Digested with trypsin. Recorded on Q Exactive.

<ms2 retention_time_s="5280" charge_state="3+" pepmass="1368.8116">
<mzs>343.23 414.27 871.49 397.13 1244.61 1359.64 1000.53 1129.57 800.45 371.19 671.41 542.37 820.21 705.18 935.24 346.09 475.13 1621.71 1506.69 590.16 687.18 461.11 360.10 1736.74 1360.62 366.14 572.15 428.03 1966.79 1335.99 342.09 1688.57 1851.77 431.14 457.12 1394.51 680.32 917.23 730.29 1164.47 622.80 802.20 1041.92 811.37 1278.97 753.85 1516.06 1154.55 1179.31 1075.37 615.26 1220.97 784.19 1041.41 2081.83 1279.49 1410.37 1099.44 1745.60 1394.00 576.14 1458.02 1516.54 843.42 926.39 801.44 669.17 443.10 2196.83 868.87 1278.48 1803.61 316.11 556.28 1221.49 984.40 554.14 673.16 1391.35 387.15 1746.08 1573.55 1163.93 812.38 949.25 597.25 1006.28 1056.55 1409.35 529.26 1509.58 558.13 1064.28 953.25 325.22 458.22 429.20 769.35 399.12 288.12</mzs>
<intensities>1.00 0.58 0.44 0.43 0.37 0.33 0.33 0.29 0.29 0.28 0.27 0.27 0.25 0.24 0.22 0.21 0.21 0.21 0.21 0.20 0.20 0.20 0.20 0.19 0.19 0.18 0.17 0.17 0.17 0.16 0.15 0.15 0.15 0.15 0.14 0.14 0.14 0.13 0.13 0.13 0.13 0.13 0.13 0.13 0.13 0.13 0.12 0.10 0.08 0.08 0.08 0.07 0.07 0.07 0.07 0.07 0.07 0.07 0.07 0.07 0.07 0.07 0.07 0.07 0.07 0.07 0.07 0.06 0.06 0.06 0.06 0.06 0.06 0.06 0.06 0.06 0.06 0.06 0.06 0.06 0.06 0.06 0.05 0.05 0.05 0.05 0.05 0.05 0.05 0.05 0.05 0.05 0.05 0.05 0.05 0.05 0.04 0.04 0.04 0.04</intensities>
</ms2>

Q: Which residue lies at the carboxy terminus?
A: Lysine, i.e. K.

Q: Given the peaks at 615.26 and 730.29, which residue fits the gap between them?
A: Between the peaks lies a gap of 115.03, matching aspartate (D), for which the residue mass is 115.03.

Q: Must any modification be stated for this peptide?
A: Nope.

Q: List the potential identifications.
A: LAADEDDDDDDEDDDDEDDDDDDFDDEEAEEKAPVK - 90%

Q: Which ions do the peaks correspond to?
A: 316.11 = internal ADE, 325.22 = y3-H2O, 342.09 = internal DED-H2O, 343.23 = y3, 346.09 = internal DDD, 360.10 = internal DED, 371.19 = b4, 387.15 = internal AADE, 414.27 = y4, 431.14 = internal ADED, 458.22 = internal AEEK, 461.11 = internal DDDD, 475.13 = internal DEDD, 542.37 = y5, 556.28 = y10-H2O²⁺, 597.25 = b6-H2O, 615.26 = b6, 622.80 = y11²⁺, 671.41 = y6, 680.32 = y12²⁺, 730.29 = b7, 753.85 = y13²⁺, 800.45 = y7, 811.37 = y14²⁺, 868.87 = y15²⁺, 871.49 = y8, 926.39 = y16²⁺, 1000.53 = y9, 1041.41 = y18²⁺, 1075.37 = b10, 1129.57 = y10, 1220.97 = y21²⁺, 1244.61 = y11, 1278.48 = y22²⁺, 1335.99 = y23²⁺, 1359.64 = y12, 1458.02 = y25²⁺, 1506.69 = y13, 1621.71 = y14, 1736.74 = y15, 1745.60 = y30²⁺, 1851.77 = y16, 1966.79 = y17, 2081.83 = y18, 2196.83 = y19